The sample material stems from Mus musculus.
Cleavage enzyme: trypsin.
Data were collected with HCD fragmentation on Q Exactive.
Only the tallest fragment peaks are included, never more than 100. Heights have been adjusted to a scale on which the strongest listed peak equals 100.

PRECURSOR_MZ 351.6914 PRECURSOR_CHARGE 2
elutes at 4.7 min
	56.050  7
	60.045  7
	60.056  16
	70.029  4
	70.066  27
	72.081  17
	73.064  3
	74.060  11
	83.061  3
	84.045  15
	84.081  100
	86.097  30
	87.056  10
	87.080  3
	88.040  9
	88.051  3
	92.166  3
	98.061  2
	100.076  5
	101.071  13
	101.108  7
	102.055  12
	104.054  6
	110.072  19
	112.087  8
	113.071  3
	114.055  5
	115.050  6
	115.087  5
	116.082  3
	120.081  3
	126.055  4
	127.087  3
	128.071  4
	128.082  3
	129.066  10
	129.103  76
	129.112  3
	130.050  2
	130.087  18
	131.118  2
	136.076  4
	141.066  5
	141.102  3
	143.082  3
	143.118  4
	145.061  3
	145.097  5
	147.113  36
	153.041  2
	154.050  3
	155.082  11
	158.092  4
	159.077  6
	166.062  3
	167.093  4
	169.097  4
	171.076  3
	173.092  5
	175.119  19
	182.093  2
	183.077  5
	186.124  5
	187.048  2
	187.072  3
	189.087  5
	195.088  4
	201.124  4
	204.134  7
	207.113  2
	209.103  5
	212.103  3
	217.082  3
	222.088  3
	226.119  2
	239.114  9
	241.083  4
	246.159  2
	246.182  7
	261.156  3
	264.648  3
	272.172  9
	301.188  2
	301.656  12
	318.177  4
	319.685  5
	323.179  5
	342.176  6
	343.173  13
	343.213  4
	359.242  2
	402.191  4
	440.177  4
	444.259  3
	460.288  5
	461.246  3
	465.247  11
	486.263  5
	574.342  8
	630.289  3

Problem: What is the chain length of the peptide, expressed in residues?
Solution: 7 residues long.

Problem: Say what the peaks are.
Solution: [(70.066, "imm. P"), (84.081, "imm. K-NH3"), (87.056, "a2"), (101.108, "imm. K"), (104.054, "imm. M"), (112.087, "imm. R-NH3"), (115.050, "b2"), (129.103, "y1-H2O"), (129.112, "imm. R"), (130.087, "y1-NH3"), (147.113, "y1"), (186.124, "y2-H2O"), (204.134, "y2"), (301.188, "y3"), (323.179, "y6²⁺"), (343.173, "precursor-NH3²⁺"), (402.191, "b4")]

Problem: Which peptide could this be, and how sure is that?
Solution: GGMRPGK
Est. probability: 90%

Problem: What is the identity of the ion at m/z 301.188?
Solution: m/z 301.188 corresponds to y3, i.e. the last 3 residues (PGK), charge 1+.

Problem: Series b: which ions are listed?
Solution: b2 and b4.

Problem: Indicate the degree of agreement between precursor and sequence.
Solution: Error +5.6 ppm vs. calculated m/z 351.6894.

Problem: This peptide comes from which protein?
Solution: Galectin-like protein 2 (Lgalsl2, Q7TPX9), residues 39 to 45 (shared; other genes: 1).